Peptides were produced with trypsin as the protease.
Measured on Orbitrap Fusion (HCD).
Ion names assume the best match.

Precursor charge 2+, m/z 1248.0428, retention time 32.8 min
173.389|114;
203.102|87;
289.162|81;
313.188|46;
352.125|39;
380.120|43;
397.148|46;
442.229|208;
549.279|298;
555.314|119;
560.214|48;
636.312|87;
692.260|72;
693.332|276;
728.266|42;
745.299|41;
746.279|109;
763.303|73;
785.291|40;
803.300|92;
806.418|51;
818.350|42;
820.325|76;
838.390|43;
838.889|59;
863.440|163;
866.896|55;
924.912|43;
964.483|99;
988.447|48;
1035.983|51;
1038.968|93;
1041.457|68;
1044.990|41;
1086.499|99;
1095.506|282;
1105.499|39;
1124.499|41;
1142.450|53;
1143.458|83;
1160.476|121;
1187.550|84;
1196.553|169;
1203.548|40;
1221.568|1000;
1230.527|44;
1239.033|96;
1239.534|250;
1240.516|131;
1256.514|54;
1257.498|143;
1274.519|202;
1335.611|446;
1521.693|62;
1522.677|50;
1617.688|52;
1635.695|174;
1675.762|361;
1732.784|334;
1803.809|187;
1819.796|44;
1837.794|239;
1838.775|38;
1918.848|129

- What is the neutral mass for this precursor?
  2494.071 Da [(m/z − 1.00728) × 2].

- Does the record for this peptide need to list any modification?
  Yes, specifically carbamidomethylation on C15.

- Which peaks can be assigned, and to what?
  289.162 [y3 +GGR], 549.279 [y5 +PY], 636.312 [y6 +S], 693.332 [y7 +G], 806.418 [y8 +L], 863.440 [y9 +G], 964.483 [y10 +T], 1221.568 [y12 +PC(cam)], 1335.611 [y13 +N], 1521.693 [y14 +W], 1675.762 [y16 +PG], 838.390 [y16++], 1732.784 [y17 +G], 866.896 [y17++], 1803.809 [y18 +A], 1918.848 [y19 +D], 1041.457 [y20++ +Y], 1105.499 [y22++ +GA], 692.260 [b7], 763.303 [b8 +A], 820.325 [b9 +G], 1160.476 [b12 +PGW], 1274.519 [b13 +N], 1203.548 [y12-H2O], 397.148 [b5-NH3], 560.214 [b6-NH3], 745.299 [b8-H2O], 746.279 [b8-NH3], 803.300 [b9-NH3], 1143.458 [b12-NH3], 1256.514 [b13-H2O], 1257.498 [b13-NH3], 1239.033 [prec-H2O++], 1239.534 [prec-NH3++], 838.889 [y16++ M+1]

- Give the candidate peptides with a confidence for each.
  GNNGAYDAGPGWNPC(cam)TGLGSPYGGR, probability 99%

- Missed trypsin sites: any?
  Zero.

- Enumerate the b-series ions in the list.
  b7, b8, b9, b12 and b13.

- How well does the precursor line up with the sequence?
  Against the calculated m/z of 1248.0433, the error is -0.4 ppm.